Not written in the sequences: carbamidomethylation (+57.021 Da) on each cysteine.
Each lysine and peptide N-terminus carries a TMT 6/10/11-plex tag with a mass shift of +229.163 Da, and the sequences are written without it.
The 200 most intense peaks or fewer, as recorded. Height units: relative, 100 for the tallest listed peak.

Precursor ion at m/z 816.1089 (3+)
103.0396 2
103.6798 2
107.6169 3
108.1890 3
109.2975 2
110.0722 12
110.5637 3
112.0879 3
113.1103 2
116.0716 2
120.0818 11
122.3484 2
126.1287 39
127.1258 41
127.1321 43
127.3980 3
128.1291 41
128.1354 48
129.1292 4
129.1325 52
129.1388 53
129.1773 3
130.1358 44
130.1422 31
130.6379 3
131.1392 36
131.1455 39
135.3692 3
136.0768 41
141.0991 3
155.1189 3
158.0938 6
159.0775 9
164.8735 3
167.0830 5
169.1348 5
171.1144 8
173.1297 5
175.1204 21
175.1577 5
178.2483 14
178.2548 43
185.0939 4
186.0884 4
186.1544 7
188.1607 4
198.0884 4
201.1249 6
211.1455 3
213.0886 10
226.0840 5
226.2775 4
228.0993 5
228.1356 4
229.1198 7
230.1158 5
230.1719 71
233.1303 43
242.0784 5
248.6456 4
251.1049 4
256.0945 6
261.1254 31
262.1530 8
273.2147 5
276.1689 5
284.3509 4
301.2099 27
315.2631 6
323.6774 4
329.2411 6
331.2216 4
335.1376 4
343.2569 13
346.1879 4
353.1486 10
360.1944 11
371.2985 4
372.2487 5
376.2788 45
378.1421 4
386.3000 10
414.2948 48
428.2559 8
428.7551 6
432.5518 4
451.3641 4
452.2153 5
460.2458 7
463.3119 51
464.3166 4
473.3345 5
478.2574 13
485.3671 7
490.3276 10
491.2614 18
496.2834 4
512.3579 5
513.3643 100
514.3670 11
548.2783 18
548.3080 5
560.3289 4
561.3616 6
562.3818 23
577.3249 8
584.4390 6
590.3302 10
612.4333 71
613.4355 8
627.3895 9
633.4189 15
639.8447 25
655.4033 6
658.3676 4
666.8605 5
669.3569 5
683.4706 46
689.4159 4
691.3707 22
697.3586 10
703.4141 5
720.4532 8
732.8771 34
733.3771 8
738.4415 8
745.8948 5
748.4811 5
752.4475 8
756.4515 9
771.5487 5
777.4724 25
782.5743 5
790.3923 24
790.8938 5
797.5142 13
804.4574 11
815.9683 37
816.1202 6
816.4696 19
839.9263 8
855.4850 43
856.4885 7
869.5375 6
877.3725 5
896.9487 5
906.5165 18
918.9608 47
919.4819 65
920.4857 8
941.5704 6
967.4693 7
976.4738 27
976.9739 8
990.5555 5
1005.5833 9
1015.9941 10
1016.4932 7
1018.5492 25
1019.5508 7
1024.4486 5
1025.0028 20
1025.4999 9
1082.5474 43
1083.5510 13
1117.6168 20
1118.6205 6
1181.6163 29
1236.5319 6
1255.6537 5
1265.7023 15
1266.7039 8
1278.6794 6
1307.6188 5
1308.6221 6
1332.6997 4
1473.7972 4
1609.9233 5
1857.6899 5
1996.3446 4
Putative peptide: TM[Oxidation]VNIDYVPYVEGSAVSK
Estimated confidence: 99%
Alternative assignments: none close
Formula: C104[13C]8H178N22[15N]2O34S | Mass error: +7.4 ppm | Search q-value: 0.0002 | Species: Desulfitobacterium hafniense | Neutral mass: 2445.305 Da
Fragment assignments: 230.1719 tag ion; 919.4819 b6; 129.1388 reporter ion; 129.1325 reporter ion; 463.3119 y2; 128.1354 reporter ion; 376.2788 y1; 130.1358 reporter ion; 127.1321 reporter ion; 1082.5474 b7; 855.4850 b6-CH4SO; 136.0768 immonium Y; 127.1258 reporter ion; 128.1291 reporter ion; 126.1287 reporter ion; 131.1455 reporter ion; 131.1392 reporter ion; 130.1422 reporter ion; 1181.6163 b8; 777.4724 y6; 1018.5492 b7-CH4SO; 562.3818 y3; 691.3707 b4; 1117.6168 b8-CH4SO; 906.5165 y7; 1265.7023 y10; 633.4189 y4; 1083.5510 b7 iso1; 478.2574 b2; 804.4574 b5; 360.1944 YVP internal; 1005.5833 y8; 720.4532 y5; 577.3249 b3; 920.4857 b6 iso1; 1266.7039 y10 iso1; 1019.5508 b7-CH4SO iso1; 460.2458 b2-H2O; 856.4885 b6-CH4SO iso1; 1278.6794 b9; 1118.6205 b8-CH4SO iso1; 331.2216 b1; 129.1292 reporter ion; 464.3166 y2 iso1

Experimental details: The biological source of the sample is Desulfitobacterium hafniense DCB-2. Experimental condition: strain: DCB-2; material: cells; extract: OFF-Gel peptide fraction; fraction: 02. Cleavage enzyme: trypsin. Mass spectrometer: Orbitrap Fusion Lumos. Fragmentation method: HCD.